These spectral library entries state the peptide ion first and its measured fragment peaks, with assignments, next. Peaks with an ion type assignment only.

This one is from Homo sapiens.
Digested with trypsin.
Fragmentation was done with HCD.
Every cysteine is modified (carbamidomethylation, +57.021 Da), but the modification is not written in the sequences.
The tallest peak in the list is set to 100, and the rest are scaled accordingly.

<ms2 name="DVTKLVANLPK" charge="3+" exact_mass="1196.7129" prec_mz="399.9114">
<mz>129.102 130.086 147.112 186.087 187.107 212.139 215.102 226.154 230.150 244.165 343.233 357.249 398.239 454.266 471.293 492.320 539.318 542.329 557.330 641.397 737.456 754.480</mz>
<int>44.0 1.8 3.8 2.2 100.0 4.8 11.1 10.3 24.8 51.4 9.1 8.1 3.7 3.5 10.4 15.1 5.0 27.2 10.6 23.7 3.0 45.0</int>
<annotation>"y1-18" "y1-17" "y1" "AN internal" "a2" "TK-18 internal" "b2" "y2-18" "TK internal" "y2" "TKL internal" "y3" "LVAN internal" "y4-17" "y4" "y9(2+)" "b5-18" "y5" "b5" "y6" "y7-17" "y7"</annotation>
</ms2>
Confidence: confident